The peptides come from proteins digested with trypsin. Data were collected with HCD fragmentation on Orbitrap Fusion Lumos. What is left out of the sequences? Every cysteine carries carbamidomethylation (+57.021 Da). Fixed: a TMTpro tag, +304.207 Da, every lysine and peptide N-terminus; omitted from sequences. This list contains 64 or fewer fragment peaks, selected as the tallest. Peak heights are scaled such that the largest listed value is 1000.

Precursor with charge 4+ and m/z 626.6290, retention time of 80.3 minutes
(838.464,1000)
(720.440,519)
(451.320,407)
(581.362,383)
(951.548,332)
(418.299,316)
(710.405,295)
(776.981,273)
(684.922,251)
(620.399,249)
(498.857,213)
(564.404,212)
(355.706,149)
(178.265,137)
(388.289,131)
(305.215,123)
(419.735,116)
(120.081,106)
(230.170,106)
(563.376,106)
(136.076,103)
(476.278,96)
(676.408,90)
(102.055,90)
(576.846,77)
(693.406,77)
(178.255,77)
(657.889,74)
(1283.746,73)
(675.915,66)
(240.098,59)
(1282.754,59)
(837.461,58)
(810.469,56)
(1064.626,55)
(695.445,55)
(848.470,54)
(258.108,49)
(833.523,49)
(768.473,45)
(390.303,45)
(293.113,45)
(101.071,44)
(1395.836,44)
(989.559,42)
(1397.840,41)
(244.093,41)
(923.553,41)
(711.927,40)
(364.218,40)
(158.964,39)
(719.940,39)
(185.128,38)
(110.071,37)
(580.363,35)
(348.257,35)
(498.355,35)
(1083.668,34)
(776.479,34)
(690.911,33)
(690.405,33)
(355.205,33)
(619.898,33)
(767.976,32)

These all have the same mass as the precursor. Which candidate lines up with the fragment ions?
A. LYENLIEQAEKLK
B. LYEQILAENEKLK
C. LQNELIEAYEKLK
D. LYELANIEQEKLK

The peptide is LYEQILAENEKLK (B).

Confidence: very strong, 99%
Fragment matches: y1 (451.32), y2 (564.40), y3++ (498.86), y4++ (563.38), y5++ (620.40), y6++ (684.92), y7++ (720.44), y8++ (776.98), y9++ (833.52), b1 (418.30), b2 (581.36), b3 (710.41), b4 (838.46), b5 (951.55), b6 (1064.63), y6-H2O++ (675.92), y6-NH3++ (676.41), y7-NH3++ (711.93), y8-H2O++ (767.98), y8-NH3++ (768.47), a1 (390.30), a4 (810.47), a5 (923.55), internal-LA (185.13), internal-EQ-H2O (240.10), internal-EN (244.09), internal-EQ (258.11), internal-YE (293.11), immonium Q (101.07), immonium E (102.06), immonium Y (136.08), intact tag (305.22)